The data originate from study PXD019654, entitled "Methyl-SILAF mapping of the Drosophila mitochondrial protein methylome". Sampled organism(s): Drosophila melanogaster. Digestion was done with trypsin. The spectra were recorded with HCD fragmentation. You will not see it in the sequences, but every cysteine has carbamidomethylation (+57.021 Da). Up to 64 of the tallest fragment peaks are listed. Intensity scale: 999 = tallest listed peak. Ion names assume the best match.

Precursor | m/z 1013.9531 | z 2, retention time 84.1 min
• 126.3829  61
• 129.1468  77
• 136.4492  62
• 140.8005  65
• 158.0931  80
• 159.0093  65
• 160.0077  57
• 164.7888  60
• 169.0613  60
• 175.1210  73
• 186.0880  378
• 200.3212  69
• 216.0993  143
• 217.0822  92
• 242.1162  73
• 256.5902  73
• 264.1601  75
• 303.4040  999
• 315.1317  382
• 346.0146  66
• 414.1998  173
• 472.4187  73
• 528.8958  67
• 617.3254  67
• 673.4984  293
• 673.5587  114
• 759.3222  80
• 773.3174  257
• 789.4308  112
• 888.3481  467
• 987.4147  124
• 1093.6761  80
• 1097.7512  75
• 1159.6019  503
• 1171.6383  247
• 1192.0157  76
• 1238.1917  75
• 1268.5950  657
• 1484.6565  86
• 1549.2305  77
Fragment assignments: 773.3174 y6 | 888.3481 y7 | 987.4147 y8 | 1268.5950 y11 | 1484.6565 y13 | 186.0880 b2 | 315.1317 b3 | 414.1998 b4 | 759.3222 b7 | 169.0613 b2-NH3 | 158.0931 a2 | 217.0822 internal DT
ID: NAEVEDTPALVN[Deamidated]SSCYEK [0.90]
Formula: C84H131N21O35S; Calculated monoisotopic mass: 2025.8837 Da; Error: +3.9 ppm; Protein: Glycine cleavage system H protein, mitochondrial (ppl, Q9U616); Location: 115-132; Taxon: Drosophila melanogaster